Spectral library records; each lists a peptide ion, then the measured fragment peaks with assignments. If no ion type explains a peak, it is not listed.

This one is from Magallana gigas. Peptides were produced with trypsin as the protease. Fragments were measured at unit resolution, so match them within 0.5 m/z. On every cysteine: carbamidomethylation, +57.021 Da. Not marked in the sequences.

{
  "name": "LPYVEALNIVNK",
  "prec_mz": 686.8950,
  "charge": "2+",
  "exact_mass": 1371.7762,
  "peakList": [[261.30, 196, "y2"], [360.30, 220, "y3"], [374.28, 106, "b3"], [445.37, 132, "a4"], [473.35, 208, "y4 or b4"], [581.92, 100, "y10++"], [587.34, 313, "y5"], [602.39, 169, "b5"], [630.55, 999, "y11++"], [673.41, 181, "b6"], [678.09, 357, "prec-H2O++"], [700.46, 241, "y6"], [771.51, 394, "y7"], [772.49, 147, "y7 M+1"], [786.46, 119, "b7"], [900.50, 904, "y8"], [901.50, 308, "y8 M+1"], [999.54, 401, "y9"], [1000.58, 171, "y9 M+1"], [1013.50, 139, "b9"], [1112.60, 123, "b10"], [1162.59, 320, "y10"], [1163.62, 163, "y10 M+1"]]
}
Match confidence: very strong

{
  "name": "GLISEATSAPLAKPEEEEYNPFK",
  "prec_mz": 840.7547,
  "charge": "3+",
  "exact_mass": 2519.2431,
  "peakList": [[482.22, 78, "b5-H2O"], [705.55, 470, "y11++"], [740.73, 193, "y12++"], [881.36, 480, "y15++"], [925.21, 639, "y16++"], [975.67, 944, "y17++"], [1011.15, 999, "y18++"], [1075.75, 257, "y19++"], [1111.24, 236, "b12"], [1119.23, 814, "y20++"], [1175.84, 114, "y21++"], [1281.47, 255, "y10"], [1282.50, 161, "y10 M+1"]]
}
Match confidence: very strong